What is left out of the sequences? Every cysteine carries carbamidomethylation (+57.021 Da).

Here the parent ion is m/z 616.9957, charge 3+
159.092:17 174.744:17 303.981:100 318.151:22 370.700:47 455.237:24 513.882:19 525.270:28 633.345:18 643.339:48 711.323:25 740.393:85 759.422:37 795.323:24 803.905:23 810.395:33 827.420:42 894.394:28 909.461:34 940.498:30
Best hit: PQDALEGVVLSPPLEER
Confidence: high, 90%
Error: +1.3 ppm; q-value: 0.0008; From protein: ATPase family AAA domain containing 3 (atad3, Q6NZU8); Taxon: Danio rerio; Measured neutral mass: 1847.965 Da
Peaks accounted for: 370.700 = y6++ | 525.270 = b5 | 643.339 = y5 | 711.323 = b7 | 740.393 = y6 | 803.905 = y15-NH3++ | 810.395 = b8 | 827.420 = y7 | 909.461 = b9 | 940.498 = y8

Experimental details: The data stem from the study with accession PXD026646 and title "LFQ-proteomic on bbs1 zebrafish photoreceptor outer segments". organism=Danio rerio. Experimental condition: material: photoreceptor outer segments (retina); genotype: bbs1 knockout; time: adult, 5 months; extract: sucrose gradient enriched outer segments. Proteins were cut into peptides with trypsin. For these measurements the instrument was Q Exactive HF and fragmentation was done by HCD.